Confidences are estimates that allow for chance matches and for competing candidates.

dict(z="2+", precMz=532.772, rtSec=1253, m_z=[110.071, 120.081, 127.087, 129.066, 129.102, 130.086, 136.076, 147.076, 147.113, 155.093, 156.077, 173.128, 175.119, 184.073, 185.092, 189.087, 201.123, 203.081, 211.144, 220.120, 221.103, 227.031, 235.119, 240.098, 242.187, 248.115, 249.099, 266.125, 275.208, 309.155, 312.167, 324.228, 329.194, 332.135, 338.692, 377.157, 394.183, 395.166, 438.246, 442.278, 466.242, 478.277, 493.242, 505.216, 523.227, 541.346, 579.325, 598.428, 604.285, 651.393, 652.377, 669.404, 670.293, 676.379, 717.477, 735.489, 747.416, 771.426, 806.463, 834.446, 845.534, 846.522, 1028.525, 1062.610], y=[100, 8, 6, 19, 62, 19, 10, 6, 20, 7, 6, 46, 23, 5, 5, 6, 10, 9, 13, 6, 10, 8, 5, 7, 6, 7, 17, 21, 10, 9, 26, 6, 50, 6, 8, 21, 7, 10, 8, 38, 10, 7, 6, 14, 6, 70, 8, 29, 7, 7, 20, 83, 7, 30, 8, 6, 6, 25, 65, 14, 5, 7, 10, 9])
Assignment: ETSAPFKER [90%]
Calculated mass: 1063.5298 Da | Bonds covered: 5 of 8 | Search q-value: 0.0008 | Species: Homo sapiens | Measured neutral mass: 1063.529 Da
Annotation: 175.119 y1 +R, 579.325 y4 +FKE, 676.379 y5 +P, 338.692 y5^2, 747.416 y6 +A, 834.446 y7 +S, 120.081 immonium F

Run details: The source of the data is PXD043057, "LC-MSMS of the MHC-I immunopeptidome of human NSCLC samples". Taxon: Homo sapiens. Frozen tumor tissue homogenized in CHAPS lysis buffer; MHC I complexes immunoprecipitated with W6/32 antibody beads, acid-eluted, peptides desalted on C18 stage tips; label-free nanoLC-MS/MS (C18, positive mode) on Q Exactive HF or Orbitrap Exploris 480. Sample conditions: material: lung tumor tissue; clinical group: non-small cell lung carcinoma; extract: MHC class I immunoprecipitation (W6/32), eluted peptides. No digest: the peptides were measured without adding a protease.